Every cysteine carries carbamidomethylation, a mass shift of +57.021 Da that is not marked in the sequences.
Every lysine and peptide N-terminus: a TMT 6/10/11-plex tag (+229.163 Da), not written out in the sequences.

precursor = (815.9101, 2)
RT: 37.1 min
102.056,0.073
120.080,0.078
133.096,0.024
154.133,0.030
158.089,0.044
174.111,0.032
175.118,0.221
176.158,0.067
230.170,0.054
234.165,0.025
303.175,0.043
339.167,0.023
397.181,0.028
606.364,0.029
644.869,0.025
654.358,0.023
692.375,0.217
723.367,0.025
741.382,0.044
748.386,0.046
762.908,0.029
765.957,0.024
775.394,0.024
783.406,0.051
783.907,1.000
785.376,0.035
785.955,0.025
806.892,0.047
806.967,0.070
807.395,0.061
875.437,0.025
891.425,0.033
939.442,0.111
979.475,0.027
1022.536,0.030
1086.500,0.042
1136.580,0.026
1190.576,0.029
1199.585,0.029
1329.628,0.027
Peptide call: FQM(+15.99)ATDFIEQR (almost certain)
Formula: C69[13C]4H112N17[15N]O22S
Monoisotopic mass: 1629.8024 Da
Precursor error: +2.0 ppm
Explained intensity: 72%
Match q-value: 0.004
Protein: Subunit of retromer complex (HaLaN_00397, A0A699YFX9)
Location: 105-115
Neutral mass: 1629.806 Da
Stretches of unproven order: F1-M3
Explained peaks: y1 = 175.118, y2 = 303.175, y5 = 692.375, y6 = 807.395, y8 = 979.475, b4 = 723.367, b6 = 939.442, b7 = 1086.500, b8 = 1199.585, y1-NH3 = 158.089, y7-NH3 = 891.425, y10-CH4SO = 1190.576, b6-CH4SO = 875.437, parent-CH4SO^2 = 783.907, parent-H2O^2 = 806.892, imm. F = 120.080, tag ion = 230.170

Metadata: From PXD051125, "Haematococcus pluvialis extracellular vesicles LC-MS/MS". Sample details: organism: Haematococcus pluvialis; material: extracellular vesicles from culture medium; treatment: high light (350 µmol/m2/s) and sodium acetate (45 mM) stress; extract: exosome protein extraction kit, tryptic peptides; method: TMT labelling, HPLC fractionation, LC-MS/MS. enzyme=trypsin.